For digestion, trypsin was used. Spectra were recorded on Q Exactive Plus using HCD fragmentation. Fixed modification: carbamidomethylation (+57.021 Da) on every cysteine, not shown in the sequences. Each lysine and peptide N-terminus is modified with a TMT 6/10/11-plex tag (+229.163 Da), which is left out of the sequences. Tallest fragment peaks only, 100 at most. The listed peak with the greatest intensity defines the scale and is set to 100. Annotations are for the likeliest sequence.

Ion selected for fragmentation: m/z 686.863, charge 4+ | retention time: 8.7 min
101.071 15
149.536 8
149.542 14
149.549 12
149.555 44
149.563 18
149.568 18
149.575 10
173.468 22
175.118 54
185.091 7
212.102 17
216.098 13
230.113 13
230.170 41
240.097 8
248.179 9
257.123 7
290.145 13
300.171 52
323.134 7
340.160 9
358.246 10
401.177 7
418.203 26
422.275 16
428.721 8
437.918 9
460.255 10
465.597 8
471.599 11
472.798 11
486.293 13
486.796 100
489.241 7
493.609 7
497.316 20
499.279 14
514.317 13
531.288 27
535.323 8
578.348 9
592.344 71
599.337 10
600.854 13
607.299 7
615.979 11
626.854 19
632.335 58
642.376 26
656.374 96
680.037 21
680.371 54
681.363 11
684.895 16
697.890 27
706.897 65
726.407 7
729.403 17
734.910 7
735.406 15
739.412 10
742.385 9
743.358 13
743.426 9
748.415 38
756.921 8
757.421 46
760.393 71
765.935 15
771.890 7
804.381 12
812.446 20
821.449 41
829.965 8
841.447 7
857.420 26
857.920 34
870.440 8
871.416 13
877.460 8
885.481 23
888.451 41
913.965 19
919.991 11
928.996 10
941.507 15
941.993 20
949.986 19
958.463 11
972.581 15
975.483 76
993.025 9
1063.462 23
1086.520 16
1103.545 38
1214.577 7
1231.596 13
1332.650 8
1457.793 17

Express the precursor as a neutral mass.
Neutral mass: 2743.423 Da; formula: (m/z − 1.00728) × 4.

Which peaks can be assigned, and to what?
175.118,y(1)
290.145,y(2)
418.203,y(3)
531.288,y(4)
632.335,y(5)
760.393,y(6)
888.451,y(7)
975.483,y(8)
1103.545,y(9)
1231.596,y(10)
1332.650,y(11)
358.246,b(2)^2
422.275,b(3)^2
972.581,b(4)
486.796,b(4)^2
535.323,b(5)^2
592.344,b(6)^2
656.374,b(7)^2
706.897,b(8)^2
757.421,b(9)^2
821.449,b(10)^2
885.481,b(11)^2
928.996,b(12)^2
993.025,b(13)^2
401.177,y(3)-17
742.385,y(6)-18
870.440,y(7)-18
958.463,y(8)-17
1086.520,y(9)-17
1214.577,y(10)-17
607.299,y(10)-18^2
697.890,b(8)-18^2
748.415,b(9)-18^2
812.446,b(10)-18^2
919.991,b(12)-18^2
212.102,PN internal
216.098,QS internal
230.113,QT internal
257.123,QQ internal
340.160,PNQ internal
101.071,imm. Q
230.170,whole tag

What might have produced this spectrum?
QKQEPNQTTQQSQQTLQDR (very high)

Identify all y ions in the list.
y1, y2, y3, y4, y5, y6, y7, y8, y9, y10 and y11.